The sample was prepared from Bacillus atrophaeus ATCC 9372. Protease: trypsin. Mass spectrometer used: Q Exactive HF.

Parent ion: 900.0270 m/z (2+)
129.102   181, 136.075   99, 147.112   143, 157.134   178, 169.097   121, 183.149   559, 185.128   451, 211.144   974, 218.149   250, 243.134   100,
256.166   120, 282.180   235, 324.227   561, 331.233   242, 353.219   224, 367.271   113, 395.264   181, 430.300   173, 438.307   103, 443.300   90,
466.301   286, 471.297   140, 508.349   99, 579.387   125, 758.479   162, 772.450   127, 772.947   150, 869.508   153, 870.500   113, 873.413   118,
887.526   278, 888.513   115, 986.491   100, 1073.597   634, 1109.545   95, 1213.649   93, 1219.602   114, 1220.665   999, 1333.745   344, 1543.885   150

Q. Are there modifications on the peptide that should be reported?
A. No, none.

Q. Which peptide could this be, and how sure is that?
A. LAAPLIFWENTLVIAK
Conf.: confident, 99%

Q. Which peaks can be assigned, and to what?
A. 129.102 y1-H2O, 147.112 y1, 157.134 a2, 169.097 internal AP, 183.149 internal PL-CO, 185.128 b2, 211.144 internal PL, 218.149 y2, 256.166 b3, 282.180 internal APL, 324.227 internal PLI, 331.233 y3, 353.219 b4, 395.264 internal APLI, 430.300 y4, 438.307 a5, 466.301 b5, 471.297 internal PLIF, 579.387 b6, 758.479 y7, 772.450 y13++, 772.947 y13++ isotope, 869.508 y8-H2O, 870.500 y8-NH3, 887.526 y8, 1073.597 y9, 1220.665 y10, 1333.745 y11, 1543.885 y13

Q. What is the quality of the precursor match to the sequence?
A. Calculated m/z: 900.0269; error: +0.1 ppm.

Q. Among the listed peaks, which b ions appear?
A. b2, b3, b4, b5 and b6.

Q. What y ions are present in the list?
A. y1, y2, y3, y4, y7, y8, y9, y10, y11 and y13.